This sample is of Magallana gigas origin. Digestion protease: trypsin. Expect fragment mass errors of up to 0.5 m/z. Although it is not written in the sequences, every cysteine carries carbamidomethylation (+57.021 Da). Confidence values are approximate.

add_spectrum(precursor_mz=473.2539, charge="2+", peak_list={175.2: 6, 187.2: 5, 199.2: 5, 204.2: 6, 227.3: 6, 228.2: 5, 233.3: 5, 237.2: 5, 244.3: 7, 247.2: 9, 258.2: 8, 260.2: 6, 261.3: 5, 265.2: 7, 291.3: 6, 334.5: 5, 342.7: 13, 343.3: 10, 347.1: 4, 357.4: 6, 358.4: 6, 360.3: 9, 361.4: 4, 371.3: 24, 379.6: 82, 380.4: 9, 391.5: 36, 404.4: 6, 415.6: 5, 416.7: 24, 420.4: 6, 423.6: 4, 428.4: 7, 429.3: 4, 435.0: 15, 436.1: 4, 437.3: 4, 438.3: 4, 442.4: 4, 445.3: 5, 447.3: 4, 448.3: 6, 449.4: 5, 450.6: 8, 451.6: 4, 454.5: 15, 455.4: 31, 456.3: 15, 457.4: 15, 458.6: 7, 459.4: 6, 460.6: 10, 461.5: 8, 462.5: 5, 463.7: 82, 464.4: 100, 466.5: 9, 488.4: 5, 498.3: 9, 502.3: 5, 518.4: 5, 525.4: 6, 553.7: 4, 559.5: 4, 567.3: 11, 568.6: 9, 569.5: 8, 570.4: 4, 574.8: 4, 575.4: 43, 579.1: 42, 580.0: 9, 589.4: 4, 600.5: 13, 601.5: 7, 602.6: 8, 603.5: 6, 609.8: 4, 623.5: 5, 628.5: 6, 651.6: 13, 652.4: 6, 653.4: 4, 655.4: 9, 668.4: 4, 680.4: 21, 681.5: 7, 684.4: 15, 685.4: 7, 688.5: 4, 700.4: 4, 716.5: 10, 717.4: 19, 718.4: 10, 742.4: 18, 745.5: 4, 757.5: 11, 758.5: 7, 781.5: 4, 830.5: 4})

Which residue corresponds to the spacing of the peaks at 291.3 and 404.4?
gap=113.1; residue=leucine or isoleucine (L/I); residue mass=113.1

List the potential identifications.
[+42.0106]-ASGLGNLSGK 99%

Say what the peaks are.
204.2 y2, 258.2 b3, 291.3 y3, 343.3 a4, 371.3 b4, 404.4 y4, 416.7 y9²⁺, 428.4 b5, 464.4 p-H2O²⁺, 518.4 y5, 575.4 y6, 655.4 b7, 688.5 y7, 742.4 b8, 745.5 y8, 781.5 b9-H2O

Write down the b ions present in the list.
b3, b4, b5, b7 and b8.

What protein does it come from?
Tyrosinase copper-binding domain-containing protein (A0A8W8JJP5), residues 2 to 11; number of other genes with the same peptide: 4.

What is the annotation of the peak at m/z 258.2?
m/z 258.2 is b3: the first 3 residues (ASG), charge 1+.

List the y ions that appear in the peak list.
y2, y3, y4, y5, y6, y7, y8 and y9.